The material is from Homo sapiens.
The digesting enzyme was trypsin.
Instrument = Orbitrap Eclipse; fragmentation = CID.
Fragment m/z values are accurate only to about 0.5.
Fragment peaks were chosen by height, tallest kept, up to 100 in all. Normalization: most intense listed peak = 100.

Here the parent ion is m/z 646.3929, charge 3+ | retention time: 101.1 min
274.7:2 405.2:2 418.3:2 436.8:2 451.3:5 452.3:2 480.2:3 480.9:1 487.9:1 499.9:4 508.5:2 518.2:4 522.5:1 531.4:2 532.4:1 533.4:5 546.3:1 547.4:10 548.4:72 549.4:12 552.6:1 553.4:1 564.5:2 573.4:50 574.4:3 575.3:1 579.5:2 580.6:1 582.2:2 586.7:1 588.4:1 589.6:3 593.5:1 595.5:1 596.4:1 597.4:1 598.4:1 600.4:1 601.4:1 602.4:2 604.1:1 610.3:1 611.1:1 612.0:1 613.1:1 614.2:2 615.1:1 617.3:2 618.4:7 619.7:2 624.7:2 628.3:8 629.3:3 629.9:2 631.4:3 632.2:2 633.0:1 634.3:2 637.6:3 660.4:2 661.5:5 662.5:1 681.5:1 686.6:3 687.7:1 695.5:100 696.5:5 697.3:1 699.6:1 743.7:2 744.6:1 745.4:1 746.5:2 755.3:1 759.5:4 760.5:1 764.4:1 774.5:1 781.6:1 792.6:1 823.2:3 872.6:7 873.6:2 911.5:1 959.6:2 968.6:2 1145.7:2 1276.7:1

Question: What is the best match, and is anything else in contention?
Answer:
  (+304.21)-LLEVLSGEMLPK(+304.21), 0.99

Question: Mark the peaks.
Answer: 451.3: y1 | 548.4: y2 | 661.5: y3 | 533.4: y7^2+ | 418.3: b1 | 660.4: b3 | 759.5: b4 | 872.6: b5 | 959.6: b6 | 1145.7: b8 | 573.4: b8^2+ | 695.5: b10^2+ | 499.9: b7-18^2+ | 564.5: b8-18^2+ | 549.4: y2 isotope | 662.5: y3 isotope | 760.5: b4 isotope | 873.6: b5 isotope

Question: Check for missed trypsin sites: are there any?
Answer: None.

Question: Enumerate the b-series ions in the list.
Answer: b1, b3, b4, b5, b6, b8 and b10.

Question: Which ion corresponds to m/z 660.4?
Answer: m/z 660.4, ion b3, the first 3 residues (LLE), charge 1+.